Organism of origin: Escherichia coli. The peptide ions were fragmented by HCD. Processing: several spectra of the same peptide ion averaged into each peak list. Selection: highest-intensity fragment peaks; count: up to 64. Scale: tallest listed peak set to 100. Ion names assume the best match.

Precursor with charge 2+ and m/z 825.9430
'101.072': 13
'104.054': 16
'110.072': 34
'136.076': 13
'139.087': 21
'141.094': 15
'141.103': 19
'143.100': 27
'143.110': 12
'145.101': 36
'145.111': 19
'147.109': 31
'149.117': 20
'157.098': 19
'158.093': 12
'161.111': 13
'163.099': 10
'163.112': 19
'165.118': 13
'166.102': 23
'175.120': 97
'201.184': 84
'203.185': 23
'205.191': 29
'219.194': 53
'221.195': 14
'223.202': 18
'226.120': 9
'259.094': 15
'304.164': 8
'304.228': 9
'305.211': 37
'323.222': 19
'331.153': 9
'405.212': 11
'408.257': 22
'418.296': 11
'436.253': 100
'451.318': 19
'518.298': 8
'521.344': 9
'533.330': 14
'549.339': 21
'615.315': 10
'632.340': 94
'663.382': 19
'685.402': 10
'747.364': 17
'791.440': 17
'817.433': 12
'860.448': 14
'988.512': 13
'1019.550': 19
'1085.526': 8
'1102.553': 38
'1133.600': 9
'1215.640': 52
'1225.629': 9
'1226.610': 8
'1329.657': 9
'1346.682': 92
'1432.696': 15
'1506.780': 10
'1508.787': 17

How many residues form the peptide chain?
Number of residues: 11.

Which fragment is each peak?
- y1 +R, 175.120
- y2 +E, 304.164
- y3 +T, 405.212
- y4 +L, 518.298
- y5 +N, 632.340
- y6 +D, 747.364
- y7 +L, 860.448
- y8 +Q, 988.512
- y9 +N, 1102.553
- y10 +L, 1215.640
- b1 +(+304.21)-M, 436.253
- b2 +L, 549.339
- b3 +N, 663.382
- b4 +Q, 791.440
- b6 +LD, 1019.550
- b7 +N, 1133.600
- y1-NH3, 158.093
- y5-NH3, 615.315
- y9-NH3, 1085.526
- a1, 408.257
- a2, 521.344
- precursor-NH3++, 817.433
- imm(Q), 101.072
- imm(M), 104.054
- tag ion, 305.211

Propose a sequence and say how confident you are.
(+304.21)-MLNQLDNLTER 99%

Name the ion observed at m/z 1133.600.
It is b7 at m/z 1133.600: the first 7 residues (MLNQLDN), charge 1+.

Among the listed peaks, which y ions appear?
y1, y2, y3, y4, y5, y6, y7, y8, y9 and y10.

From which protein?
Regulator of sigma D (rsd, P0AFX4), residues 1 to 11.